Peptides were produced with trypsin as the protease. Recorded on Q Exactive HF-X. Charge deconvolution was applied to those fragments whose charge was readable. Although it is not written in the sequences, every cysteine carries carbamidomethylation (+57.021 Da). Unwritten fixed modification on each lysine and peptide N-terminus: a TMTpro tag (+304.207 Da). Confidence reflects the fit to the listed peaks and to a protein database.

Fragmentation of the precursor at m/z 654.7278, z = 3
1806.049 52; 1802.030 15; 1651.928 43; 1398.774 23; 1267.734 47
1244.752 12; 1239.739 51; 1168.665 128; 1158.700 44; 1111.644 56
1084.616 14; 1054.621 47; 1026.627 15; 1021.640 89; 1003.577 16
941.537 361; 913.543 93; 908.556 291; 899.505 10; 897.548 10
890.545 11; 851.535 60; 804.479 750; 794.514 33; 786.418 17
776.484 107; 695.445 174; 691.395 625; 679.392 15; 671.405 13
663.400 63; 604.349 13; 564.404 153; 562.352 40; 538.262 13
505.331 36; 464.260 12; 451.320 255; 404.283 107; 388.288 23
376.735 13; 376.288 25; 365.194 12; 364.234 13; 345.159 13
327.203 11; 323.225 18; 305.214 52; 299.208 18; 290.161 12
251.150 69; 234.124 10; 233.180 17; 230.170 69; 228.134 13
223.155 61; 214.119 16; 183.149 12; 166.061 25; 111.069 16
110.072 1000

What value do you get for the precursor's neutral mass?
The neutral mass is 1961.162 Da, from (m/z − 1.00728) × 3.

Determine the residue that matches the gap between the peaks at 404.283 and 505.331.
The two peaks differ by 101.048; this matches threonine (T), residue mass 101.048.

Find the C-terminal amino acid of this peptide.
The residue is lysine (K).

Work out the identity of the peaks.
y1 +K at 451.320; y2 +L at 564.404; y3 +M at 695.445; y4 +V at 794.514; y5 +G at 851.535; y6 +G at 908.556; y7 +I at 1021.640; y8 +H at 1158.700; b1 +V at 404.283; b2 +T at 505.331; b3 +G at 562.352; b4 +E at 691.395; b5 +I at 804.479; b6 +H at 941.537; b7 +I at 1054.621; b8 +G at 1111.644; b9 +G at 1168.665; b10 +V at 1267.734; b11 +M at 1398.774; a1 at 376.288; a4 at 663.400; a5 at 776.484; a6 at 913.543; a7 at 1026.627; a10 at 1239.739; int. GGV at 214.119; int. IH-CO at 223.155; int. IGG at 228.134; int. IH at 251.150; int. IGGV at 327.203; int. GGVM at 345.159; int. IHI at 364.234; int. HIGG at 365.194; immonium H at 110.072; intact tag at 305.214

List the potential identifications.
VTGEIHIGGVMLK (high)

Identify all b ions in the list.
b1, b2, b3, b4, b5, b6, b7, b8, b9, b10 and b11.

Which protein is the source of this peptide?
Fermitin family homolog 2 isoform X1 (FERMT2, A0A9F5IML7), residues 35 to 47.

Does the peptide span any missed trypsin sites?
No, none.